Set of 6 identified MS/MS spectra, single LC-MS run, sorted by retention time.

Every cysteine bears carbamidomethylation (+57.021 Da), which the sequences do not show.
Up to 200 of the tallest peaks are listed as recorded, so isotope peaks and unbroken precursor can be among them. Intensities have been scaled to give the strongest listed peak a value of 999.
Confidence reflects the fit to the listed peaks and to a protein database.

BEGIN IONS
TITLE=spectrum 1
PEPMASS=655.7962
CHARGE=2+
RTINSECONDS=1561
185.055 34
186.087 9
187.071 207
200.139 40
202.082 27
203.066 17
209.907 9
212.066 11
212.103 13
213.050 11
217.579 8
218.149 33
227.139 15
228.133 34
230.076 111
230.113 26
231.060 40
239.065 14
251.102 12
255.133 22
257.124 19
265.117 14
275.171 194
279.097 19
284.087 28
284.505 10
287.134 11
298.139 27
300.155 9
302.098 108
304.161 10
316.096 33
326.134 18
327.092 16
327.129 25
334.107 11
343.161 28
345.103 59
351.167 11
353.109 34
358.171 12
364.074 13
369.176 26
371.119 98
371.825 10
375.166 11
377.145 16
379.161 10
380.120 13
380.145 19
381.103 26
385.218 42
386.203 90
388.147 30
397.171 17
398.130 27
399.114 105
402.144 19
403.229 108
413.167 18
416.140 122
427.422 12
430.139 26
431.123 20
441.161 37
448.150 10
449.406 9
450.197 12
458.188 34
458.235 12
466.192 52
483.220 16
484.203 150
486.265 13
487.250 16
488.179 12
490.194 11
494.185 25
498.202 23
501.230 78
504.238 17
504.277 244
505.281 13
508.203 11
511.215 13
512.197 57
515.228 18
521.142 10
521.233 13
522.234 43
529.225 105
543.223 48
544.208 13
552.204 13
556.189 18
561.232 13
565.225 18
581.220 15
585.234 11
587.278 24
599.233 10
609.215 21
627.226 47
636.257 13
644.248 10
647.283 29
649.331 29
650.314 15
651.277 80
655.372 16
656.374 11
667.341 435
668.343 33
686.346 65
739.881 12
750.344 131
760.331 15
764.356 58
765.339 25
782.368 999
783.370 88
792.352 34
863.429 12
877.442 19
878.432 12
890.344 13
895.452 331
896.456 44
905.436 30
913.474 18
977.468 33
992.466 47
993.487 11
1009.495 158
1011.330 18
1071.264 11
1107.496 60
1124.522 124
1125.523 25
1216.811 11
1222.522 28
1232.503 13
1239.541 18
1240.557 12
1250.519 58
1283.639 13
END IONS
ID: ADDNLDYTQGAK (prob. 0.99)
Peak labels:
186.087	internal-QG
187.071	b_2
200.139	y_2-H2O
202.082	internal-DN-CO
203.066	internal-DD-CO
212.103	internal-TQ-H2O
218.149	y_2
228.133	internal-NL
230.076	internal-DN
230.113	internal-TQ
231.060	internal-DD
251.102	internal-DY-CO
257.124	internal-QGA
265.117	internal-YT
275.171	y_3
279.097	internal-DY
284.087	b_3-H2O
287.134	internal-TQG
302.098	b_3
343.161	internal-DNL
345.103	internal-DDN
358.171	internal-TQGA
380.145	internal-DYT
385.218	y_4-H2O
386.203	y_4-NH3
388.147	a_4
398.130	b_4-H2O
399.114	b_4-NH3
403.229	y_4
416.140	b_4
450.197	internal-YTQG
458.188	internal-DDNL
486.265	y_5-H2O
487.250	y_5-NH3
501.230	a_5
504.277	y_5
505.281	y_5 M+1
508.203	internal-DYTQ
511.215	b_5-H2O
512.197	b_5-NH3
529.225	b_5
627.226	b_6-NH3
644.248	b_6
647.283	precursor-NH3 2+
649.331	y_6-H2O
650.314	y_6-NH3
667.341	y_6
668.343	y_6 M+1
764.356	y_7-H2O
765.339	y_7-NH3
782.368	y_7
783.370	y_7 M+1
877.442	y_8-H2O
878.432	y_8-NH3
890.344	b_8-H2O
895.452	y_8
896.456	y_8 M+1
992.466	y_9-NH3
1009.495	y_9
1107.496	y_10-NH3
1124.522	y_10
1125.523	y_10 M+1
1222.522	y_11-NH3
1239.541	y_11

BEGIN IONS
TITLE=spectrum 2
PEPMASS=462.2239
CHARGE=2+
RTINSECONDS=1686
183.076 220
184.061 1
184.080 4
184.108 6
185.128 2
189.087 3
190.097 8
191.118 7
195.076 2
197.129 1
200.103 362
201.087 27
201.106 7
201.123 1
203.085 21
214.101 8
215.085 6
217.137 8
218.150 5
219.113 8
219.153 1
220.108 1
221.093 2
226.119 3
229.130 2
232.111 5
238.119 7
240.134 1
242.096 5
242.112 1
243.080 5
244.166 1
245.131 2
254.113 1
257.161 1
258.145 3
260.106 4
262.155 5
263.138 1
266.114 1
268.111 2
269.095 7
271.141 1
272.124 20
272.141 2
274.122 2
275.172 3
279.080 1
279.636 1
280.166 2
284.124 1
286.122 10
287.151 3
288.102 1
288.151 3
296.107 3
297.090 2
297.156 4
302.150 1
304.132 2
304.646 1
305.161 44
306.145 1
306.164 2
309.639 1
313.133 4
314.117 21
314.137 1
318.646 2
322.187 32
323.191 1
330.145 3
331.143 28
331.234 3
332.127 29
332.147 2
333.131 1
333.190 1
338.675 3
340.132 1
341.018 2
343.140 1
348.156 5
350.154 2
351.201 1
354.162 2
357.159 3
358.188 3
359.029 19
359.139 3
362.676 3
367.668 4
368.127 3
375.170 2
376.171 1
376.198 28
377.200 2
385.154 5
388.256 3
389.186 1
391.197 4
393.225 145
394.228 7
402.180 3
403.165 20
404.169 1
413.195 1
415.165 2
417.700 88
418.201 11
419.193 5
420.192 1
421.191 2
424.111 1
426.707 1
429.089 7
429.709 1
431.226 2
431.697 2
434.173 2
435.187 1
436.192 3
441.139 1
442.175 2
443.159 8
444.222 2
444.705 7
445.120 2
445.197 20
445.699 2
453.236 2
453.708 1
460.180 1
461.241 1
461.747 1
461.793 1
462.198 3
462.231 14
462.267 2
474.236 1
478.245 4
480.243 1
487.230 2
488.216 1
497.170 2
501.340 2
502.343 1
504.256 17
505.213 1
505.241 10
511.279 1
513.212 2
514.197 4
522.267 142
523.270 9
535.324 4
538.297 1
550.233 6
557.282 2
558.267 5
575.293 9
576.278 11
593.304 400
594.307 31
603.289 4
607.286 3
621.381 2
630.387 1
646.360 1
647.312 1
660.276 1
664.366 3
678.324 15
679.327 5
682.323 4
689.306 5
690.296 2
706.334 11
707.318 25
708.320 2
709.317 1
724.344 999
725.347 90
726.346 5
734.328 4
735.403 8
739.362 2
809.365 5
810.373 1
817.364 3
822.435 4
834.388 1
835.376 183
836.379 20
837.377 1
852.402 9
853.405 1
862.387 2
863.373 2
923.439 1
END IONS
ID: AQMAEAFR (prob. 0.99)
Peak labels:
183.076	b_2-NH3
184.080	b_2-NH3 M+1
191.118	internal-AF-CO
200.103	b_2
201.087	internal-AE
201.106	b_2 M+1
203.085	internal-MA
219.113	internal-AF
232.111	internal-QM-CO
254.113	internal-AEA-H2O
260.106	internal-QM
272.124	internal-AEA
288.151	y_5-H2O 2+
297.156	y_5 2+
305.161	y_2-NH3
306.164	y_2-NH3 M+1
313.133	b_3-H2O
314.117	b_3-NH3
314.137	b_3-H2O M+1
322.187	y_2
323.191	y_2 M+1
330.145	internal-EAF-H2O
331.143	b_3
332.127	internal-MAE
332.147	b_3 M+1
333.131	internal-MAE M+1
348.156	internal-EAF
354.162	y_6-NH3 2+
362.676	y_6 2+
376.198	y_3-NH3
377.200	y_3-NH3 M+1
385.154	b_4-NH3
393.225	y_3
394.228	y_3 M+1
402.180	b_4
403.165	internal-MAEA
404.169	internal-MAEA M+1
417.700	y_7-H2O 2+
418.201	y_7-H2O 2+ M+1
419.193	internal-AEAF
420.192	internal-AEAF M+1
426.707	y_7 2+
453.708	precursor-NH3 2+
504.256	y_4-H2O
505.241	y_4-NH3
513.212	b_5-H2O
514.197	b_5-NH3
522.267	y_4
523.270	y_4 M+1
575.293	y_5-H2O
576.278	y_5-NH3
593.304	y_5
594.307	y_5 M+1
706.334	y_6-H2O
707.318	y_6-NH3
708.320	y_6-NH3 M+1
709.317	y_6-NH3 M+2
724.344	y_6
725.347	y_6 M+1
726.346	y_6 M+2
834.388	y_7-H2O
835.376	y_7-NH3
836.379	y_7-NH3 M+1
837.377	y_7-NH3 M+2
852.402	y_7
853.405	y_7 M+1
923.439	precursor
Further peaks fit a co-eluting peptide: TSAEFLQK/2 at m/z 462.25, with b_2 189.087, y_2 275.172, y_3 388.256, y_4 535.324, y_5 664.366, y_6 735.403, y_7 822.435

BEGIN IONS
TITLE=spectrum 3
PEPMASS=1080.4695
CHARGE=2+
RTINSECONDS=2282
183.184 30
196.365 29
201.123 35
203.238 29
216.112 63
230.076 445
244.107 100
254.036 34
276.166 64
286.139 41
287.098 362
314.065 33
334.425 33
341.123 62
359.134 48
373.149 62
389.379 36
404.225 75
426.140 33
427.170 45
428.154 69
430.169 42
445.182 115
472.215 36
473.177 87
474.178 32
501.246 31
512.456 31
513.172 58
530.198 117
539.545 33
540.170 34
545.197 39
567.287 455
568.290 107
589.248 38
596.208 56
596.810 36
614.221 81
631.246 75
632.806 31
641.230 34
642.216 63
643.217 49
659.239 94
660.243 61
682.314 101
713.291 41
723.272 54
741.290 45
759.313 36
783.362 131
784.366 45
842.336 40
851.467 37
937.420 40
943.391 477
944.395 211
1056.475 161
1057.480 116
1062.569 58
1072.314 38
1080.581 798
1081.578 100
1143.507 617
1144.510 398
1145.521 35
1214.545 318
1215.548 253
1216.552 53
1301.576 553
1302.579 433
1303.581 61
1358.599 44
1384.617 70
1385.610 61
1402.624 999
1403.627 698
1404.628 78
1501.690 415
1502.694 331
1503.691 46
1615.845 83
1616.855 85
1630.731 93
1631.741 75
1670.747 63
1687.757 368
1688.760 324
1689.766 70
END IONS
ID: NDGWGEVTSASICTDYQTR (prob. 0.99)
Peak labels:
201.123	internal-VT
216.112	internal-GW-CO
230.076	b_2
244.107	internal-GW
276.166	y_2
286.139	internal-GEV
287.098	b_3
359.134	internal-DGW
373.149	internal-WGE
404.225	y_3
430.169	internal-GWGE
445.182	a_4
472.215	internal-WGEV
473.177	b_4
474.178	b_4 M+1
513.172	b_5-NH3
530.198	b_5
540.170	internal-CTDY
567.287	y_4
568.290	y_4 M+1
631.246	a_6
641.230	b_6-H2O
642.216	b_6-NH3
643.217	b_6-NH3 M+1
659.239	b_6
660.243	b_6 M+1
682.314	y_5
783.362	y_6
784.366	y_6 M+1
842.336	b_8-NH3
937.420	y_16 2+
943.391	y_7
944.395	y_7 M+1
1056.475	y_8
1057.480	y_8 M+1
1143.507	y_9
1144.510	y_9 M+1
1145.521	y_9 M+2
1214.545	y_10
1215.548	y_10 M+1
1216.552	y_10 M+2
1301.576	y_11
1302.579	y_11 M+1
1303.581	y_11 M+2
1384.617	y_12-H2O
1385.610	y_12-H2O M+1
1402.624	y_12
1403.627	y_12 M+1
1404.628	y_12 M+2
1501.690	y_13
1502.694	y_13 M+1
1503.691	y_13 M+2
1630.731	y_14
1631.741	y_14 M+1
1687.757	y_15
1688.760	y_15 M+1
1689.766	y_15 M+2

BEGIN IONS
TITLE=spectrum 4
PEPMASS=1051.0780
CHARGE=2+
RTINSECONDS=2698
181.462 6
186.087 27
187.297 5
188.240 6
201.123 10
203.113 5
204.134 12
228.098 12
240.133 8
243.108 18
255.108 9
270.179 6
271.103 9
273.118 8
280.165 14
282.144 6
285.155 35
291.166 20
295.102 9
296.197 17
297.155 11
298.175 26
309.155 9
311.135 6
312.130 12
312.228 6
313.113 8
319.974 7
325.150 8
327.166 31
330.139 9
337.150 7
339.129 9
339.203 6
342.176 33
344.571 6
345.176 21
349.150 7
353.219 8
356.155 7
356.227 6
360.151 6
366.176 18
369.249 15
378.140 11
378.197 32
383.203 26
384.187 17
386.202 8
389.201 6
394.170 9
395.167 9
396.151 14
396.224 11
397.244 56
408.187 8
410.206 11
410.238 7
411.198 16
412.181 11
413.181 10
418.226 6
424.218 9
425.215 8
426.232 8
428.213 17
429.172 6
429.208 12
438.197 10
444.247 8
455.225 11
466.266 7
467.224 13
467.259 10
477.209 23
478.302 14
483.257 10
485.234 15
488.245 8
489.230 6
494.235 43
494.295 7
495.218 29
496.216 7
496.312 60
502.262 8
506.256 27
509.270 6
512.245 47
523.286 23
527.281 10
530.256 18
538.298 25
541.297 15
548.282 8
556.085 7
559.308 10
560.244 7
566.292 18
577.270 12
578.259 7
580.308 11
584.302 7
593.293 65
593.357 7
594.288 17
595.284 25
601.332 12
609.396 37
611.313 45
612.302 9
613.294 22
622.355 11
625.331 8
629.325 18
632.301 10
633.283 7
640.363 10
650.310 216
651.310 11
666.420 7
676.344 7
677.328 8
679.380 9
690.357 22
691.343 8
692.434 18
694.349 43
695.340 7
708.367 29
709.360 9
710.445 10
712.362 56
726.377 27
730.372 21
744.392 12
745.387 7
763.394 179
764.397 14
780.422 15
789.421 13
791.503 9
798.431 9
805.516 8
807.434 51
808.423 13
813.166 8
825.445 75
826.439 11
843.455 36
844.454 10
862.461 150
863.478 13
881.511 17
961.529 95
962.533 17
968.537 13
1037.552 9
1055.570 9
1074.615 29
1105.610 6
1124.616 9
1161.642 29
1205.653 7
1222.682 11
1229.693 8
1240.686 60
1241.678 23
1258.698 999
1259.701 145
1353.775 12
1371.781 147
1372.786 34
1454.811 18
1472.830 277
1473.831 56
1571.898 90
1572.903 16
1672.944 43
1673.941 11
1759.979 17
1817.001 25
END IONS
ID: VGQGSTVTLPSIVVIGSQSSGK (prob. 0.99)
Peak labels:
186.087	internal-GQ
201.123	internal-TV
204.134	y_2
243.108	internal-GQG
255.108	internal-QGS-H2O
270.179	internal-VIG
273.118	internal-QGS
280.165	internal-LPS-H2O
285.155	b_3
291.166	y_3
298.175	internal-LPS
312.228	internal-IVV
325.150	b_4-NH3
330.139	internal-GQGS
342.176	b_4
345.176	internal-GSTV
360.151	internal-GSQS
369.249	internal-VVIG
378.197	y_4
386.202	internal-IGSQ
389.201	internal-STVT
397.244	internal-PSIV
411.198	b_5-H2O
412.181	b_5-NH3
429.208	b_5
488.245	y_5-H2O
489.230	y_5-NH3
496.312	internal-PSIVV
502.262	a_6
506.256	y_5
512.245	b_6-H2O
530.256	b_6
593.293	y_6
601.332	a_7
609.396	internal-PSIVVI
611.313	b_7-H2O
612.302	b_7-NH3
629.325	b_7
632.301	y_7-H2O
633.283	y_7-NH3
650.310	y_7
651.310	y_7 M+1
712.362	b_8-H2O
730.372	b_8
763.394	y_8
764.397	y_8 M+1
825.445	b_9-H2O
843.455	b_9
844.454	b_9 M+1
862.461	y_9
961.529	y_10
962.533	y_10 M+1
1074.615	y_11
1161.642	y_12
1240.686	y_13-H2O
1258.698	y_13
1259.701	y_13 M+1
1353.775	y_14-H2O
1371.781	y_14
1372.786	y_14 M+1
1454.811	y_15-H2O
1472.830	y_15
1473.831	y_15 M+1
1571.898	y_16
1572.903	y_16 M+1
1672.944	y_17
1673.941	y_17 M+1
1759.979	y_18
1817.001	y_19

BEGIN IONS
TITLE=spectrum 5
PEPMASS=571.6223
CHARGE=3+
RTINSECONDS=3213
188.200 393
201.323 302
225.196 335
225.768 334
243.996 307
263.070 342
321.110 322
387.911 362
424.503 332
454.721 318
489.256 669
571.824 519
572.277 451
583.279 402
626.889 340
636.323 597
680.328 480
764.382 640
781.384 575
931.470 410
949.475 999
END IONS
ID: RFNAFQPATYDLNR (prob. 0.90)
Peak labels:
489.256	b_4
636.323	b_5
680.328	y_5
764.382	b_6
781.384	y_6
931.470	y_8-H2O
949.475	y_8

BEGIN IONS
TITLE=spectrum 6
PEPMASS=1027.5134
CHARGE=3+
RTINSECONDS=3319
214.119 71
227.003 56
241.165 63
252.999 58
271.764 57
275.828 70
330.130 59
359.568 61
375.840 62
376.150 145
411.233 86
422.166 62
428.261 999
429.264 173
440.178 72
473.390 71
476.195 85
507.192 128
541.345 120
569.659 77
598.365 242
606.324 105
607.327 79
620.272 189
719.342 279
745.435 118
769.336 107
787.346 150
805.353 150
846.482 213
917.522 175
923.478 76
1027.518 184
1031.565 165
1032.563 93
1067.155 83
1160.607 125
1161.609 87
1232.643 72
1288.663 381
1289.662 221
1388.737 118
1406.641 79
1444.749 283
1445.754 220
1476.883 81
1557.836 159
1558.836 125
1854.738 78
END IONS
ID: GSTTETEVPYDMLVIGVGAENATFGIPGVR (prob. 0.90)
Peak labels:
214.119	internal-GVG
376.150	internal-PYD
411.233	y_4-NH3
428.261	y_4
429.264	y_4 M+1
476.195	b_5
507.192	internal-PYDM
541.345	y_5
598.365	y_6
620.272	internal-PYDML
719.342	internal-PYDMLV
745.435	y_7
787.346	b_8-H2O
805.353	b_8
846.482	y_8
917.522	y_9
1027.518	precursor 3+
1031.565	y_10
1032.563	y_10 M+1
1160.607	y_11
1161.609	y_11 M+1
1288.663	y_13
1289.662	y_13 M+1
1444.749	y_15
1445.754	y_15 M+1
1557.836	y_16
1558.836	y_16 M+1

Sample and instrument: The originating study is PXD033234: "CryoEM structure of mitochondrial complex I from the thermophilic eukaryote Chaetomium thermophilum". Species sampled: Thermochaetoides thermophila. Sample conditions: material: purified mitochondrial complex I. Digestion protease: trypsin. Tandem mass spectra were obtained on Orbitrap Fusion Lumos by means of HCD fragmentation.